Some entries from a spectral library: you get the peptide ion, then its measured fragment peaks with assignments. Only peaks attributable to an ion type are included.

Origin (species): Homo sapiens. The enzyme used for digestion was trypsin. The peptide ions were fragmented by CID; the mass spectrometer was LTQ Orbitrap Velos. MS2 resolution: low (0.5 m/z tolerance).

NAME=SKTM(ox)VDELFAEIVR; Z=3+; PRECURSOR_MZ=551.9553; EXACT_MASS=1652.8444
	175.17 = 111 y1+
	274.19 = 292 y2+
	387.38 = 272 y3+
	516.38 = 1000 y4+
	517.35 = 165 y4+ 13C
	534.15 = 710 b9++
	587.53 = 898 y5+
	588.46 = 286 y5+ 13C
	634.52 = 706 b11++
	691.07 = 451 b12++
	734.46 = 444 y6+
	807.51 = 174 b7+
	808.48 = 100 b7+ 13C
	920.63 = 143 b8+
Confidence: firm, 99%